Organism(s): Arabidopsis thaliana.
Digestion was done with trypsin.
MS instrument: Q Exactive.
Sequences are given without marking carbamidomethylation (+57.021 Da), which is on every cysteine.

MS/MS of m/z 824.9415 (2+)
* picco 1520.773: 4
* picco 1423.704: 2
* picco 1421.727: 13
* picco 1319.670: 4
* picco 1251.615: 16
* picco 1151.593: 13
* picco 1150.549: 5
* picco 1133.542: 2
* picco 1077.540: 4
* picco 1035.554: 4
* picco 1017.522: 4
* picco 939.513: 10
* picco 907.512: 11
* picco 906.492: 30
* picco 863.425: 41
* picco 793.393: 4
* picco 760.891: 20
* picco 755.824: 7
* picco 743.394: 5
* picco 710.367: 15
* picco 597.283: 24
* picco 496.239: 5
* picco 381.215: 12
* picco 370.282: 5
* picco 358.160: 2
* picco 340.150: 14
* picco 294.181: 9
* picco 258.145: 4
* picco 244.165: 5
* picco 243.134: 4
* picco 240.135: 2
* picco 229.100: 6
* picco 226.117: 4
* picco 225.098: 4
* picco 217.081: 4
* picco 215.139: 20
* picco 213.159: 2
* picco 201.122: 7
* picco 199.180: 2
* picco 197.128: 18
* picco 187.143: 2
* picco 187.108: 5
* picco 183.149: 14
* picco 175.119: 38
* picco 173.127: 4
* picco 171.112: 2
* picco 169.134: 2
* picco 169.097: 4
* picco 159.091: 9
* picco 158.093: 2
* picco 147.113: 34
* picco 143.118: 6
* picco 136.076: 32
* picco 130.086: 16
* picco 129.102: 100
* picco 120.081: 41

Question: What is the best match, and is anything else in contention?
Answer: KVGLTDEPVITDSFK
Assignment confidence: firm, 99%

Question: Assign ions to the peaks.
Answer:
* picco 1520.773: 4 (y14)
* picco 1423.704: 2 (unassigned)
* picco 1421.727: 13 (y13)
* picco 1319.670: 4 (unassigned)
* picco 1251.615: 16 (y11)
* picco 1151.593: 13 (unassigned)
* picco 1150.549: 5 (y10)
* picco 1133.542: 2 (y10-17)
* picco 1077.540: 4 (unassigned)
* picco 1035.554: 4 (y9)
* picco 1017.522: 4 (y9-18)
* picco 939.513: 10 (b9)
* picco 907.512: 11 (unassigned)
* picco 906.492: 30 (y8)
* picco 863.425: 41 (unassigned)
* picco 793.393: 4 (unassigned)
* picco 760.891: 20 (y14^2)
* picco 755.824: 7 (unassigned)
* picco 743.394: 5 (b7)
* picco 710.367: 15 (y6)
* picco 597.283: 24 (y5)
* picco 496.239: 5 (y4)
* picco 381.215: 12 (y3)
* picco 370.282: 5 (unassigned)
* picco 358.160: 2 (unassigned)
* picco 340.150: 14 (unassigned)
* picco 294.181: 9 (y2)
* picco 258.145: 4 (unassigned)
* picco 244.165: 5 (unassigned)
* picco 243.134: 4 (unassigned)
* picco 240.135: 2 (unassigned)
* picco 229.100: 6 (unassigned)
* picco 226.117: 4 (unassigned)
* picco 225.098: 4 (unassigned)
* picco 217.081: 4 (unassigned)
* picco 215.139: 20 (unassigned)
* picco 213.159: 2 (unassigned)
* picco 201.122: 7 (unassigned)
* picco 199.180: 2 (unassigned)
* picco 197.128: 18 (unassigned)
* picco 187.143: 2 (unassigned)
* picco 187.108: 5 (unassigned)
* picco 183.149: 14 (unassigned)
* picco 175.119: 38 (unassigned)
* picco 173.127: 4 (unassigned)
* picco 171.112: 2 (unassigned)
* picco 169.134: 2 (unassigned)
* picco 169.097: 4 (unassigned)
* picco 159.091: 9 (unassigned)
* picco 158.093: 2 (unassigned)
* picco 147.113: 34 (y1)
* picco 143.118: 6 (unassigned)
* picco 136.076: 32 (unassigned)
* picco 130.086: 16 (y1-17)
* picco 129.102: 100 (y1-18)
* picco 120.081: 41 (imm F)

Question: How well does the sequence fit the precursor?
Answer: A theoretical m/z of 824.9433 puts the error at -2.1 ppm.

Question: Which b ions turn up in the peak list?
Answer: b7 and b9.

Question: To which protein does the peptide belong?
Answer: Patellin-2 (PATL2, Q56ZI2), residues 640 to 654; number of other genes with the same peptide: 4.

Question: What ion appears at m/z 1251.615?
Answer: The peak at m/z 1251.615 is the ion y11, which here means the last 11 residues (TDEPVITDSFK), charge 1+.